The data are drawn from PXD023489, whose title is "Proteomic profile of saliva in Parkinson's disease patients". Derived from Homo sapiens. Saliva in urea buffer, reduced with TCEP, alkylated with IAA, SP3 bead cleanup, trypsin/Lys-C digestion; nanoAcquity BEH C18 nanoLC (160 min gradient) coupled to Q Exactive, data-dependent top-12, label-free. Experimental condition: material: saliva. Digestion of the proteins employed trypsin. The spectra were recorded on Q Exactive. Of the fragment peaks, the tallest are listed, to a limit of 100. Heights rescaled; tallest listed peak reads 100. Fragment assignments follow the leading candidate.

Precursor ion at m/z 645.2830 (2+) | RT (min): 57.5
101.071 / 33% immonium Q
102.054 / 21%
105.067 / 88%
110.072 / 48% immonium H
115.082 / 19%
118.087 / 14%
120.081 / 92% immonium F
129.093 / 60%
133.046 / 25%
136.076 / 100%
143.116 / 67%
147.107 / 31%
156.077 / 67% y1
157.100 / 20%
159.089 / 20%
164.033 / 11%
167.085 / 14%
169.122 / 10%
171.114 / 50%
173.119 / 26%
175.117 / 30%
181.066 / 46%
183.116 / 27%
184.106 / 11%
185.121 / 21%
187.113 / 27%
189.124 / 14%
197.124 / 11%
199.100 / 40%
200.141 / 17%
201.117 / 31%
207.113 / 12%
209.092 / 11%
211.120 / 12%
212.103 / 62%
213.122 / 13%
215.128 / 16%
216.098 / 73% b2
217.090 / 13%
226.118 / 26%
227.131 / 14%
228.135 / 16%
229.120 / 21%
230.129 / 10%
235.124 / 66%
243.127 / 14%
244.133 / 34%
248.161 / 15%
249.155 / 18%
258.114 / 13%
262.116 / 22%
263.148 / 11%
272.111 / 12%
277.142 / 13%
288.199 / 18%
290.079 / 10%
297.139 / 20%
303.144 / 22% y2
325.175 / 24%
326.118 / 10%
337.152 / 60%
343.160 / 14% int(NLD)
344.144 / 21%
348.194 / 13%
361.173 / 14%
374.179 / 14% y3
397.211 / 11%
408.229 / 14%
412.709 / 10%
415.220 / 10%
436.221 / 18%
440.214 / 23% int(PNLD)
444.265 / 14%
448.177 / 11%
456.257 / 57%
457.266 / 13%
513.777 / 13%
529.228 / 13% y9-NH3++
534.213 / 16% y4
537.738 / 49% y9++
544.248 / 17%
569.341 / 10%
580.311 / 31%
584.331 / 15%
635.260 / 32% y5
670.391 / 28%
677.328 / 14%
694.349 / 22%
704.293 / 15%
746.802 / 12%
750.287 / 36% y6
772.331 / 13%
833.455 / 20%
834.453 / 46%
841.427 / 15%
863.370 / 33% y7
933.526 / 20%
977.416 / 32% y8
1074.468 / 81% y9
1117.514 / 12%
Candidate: SQPNLDTC(cam)AFH
Est. probability: 99%
Other contenders: none close
PTMs: carbamidomethylation on C8; Calculated mass: 1288.5506 Da; Matched intensity: 26%; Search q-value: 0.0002; Measured neutral mass: 1288.551 Da; Termini: one end was not made by the enzyme